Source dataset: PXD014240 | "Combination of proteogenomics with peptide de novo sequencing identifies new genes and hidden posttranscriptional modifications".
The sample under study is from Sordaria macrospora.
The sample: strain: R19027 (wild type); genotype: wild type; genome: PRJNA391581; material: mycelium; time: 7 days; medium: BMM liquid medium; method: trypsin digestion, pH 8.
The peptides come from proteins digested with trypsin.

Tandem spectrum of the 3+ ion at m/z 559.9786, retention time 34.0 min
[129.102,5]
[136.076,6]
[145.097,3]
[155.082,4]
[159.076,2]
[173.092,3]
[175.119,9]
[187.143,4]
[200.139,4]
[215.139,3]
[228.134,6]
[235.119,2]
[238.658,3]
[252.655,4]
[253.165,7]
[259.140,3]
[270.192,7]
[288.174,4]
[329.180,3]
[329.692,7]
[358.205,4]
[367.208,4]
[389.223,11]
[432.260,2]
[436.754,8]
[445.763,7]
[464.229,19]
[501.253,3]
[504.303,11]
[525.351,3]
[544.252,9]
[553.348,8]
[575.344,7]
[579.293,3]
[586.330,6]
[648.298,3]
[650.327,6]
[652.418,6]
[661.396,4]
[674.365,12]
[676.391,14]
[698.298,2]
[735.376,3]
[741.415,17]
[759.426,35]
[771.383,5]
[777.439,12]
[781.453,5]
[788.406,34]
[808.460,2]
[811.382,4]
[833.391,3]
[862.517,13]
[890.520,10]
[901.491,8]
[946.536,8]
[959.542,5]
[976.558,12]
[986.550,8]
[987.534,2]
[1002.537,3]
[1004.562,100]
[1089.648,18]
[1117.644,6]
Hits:
1. IRPHATTLNIPGMTR: very strong, 99%
Modifications: none; Calculated monoisotopic mass: 1676.9144 Da; Error: -0.3 ppm; Matched intensity: 74%; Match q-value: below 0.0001; Taxon: Sordaria macrospora; Stretches of unproven order: I1-R2, P3-H4, G12-T14
Fragment annotation:
145.097,internal-AT-CO
155.082,internal-PG
173.092,internal-AT
175.119,y1+
187.143,internal-TL-CO
200.139,internal-LN-CO
215.139,internal-TL
228.134,internal-LN
235.119,internal-PH
252.655,b4++
253.165,b2-NH3+
259.140,y2-NH3+
270.192,b2+
288.174,b5++
329.180,internal-TLN
329.692,b6-H2O++
389.223,b7++
436.754,b8-H2O++
445.763,b8++
464.229,y4+
504.303,b4+
544.252,y5-NH3+
575.344,b5+
674.365,y6+
676.391,b6+
759.426,b7-H2O+
771.383,y7-NH3+
777.439,b7+
788.406,y7+
890.520,b8+
901.491,y8+
986.550,b9-H2O+
987.534,b9-NH3+
1002.537,y9+
1004.562,b9+
1089.648,a10+
1117.644,b10+
Apparently also in the isolation window: RPVSIVESC[Carbamidomethyl]AM[Oxidation]ASVR (3+), giving b5+ 553.348, y5+ 579.293, y6+ 650.327, b6+ 652.418, b7+ 781.453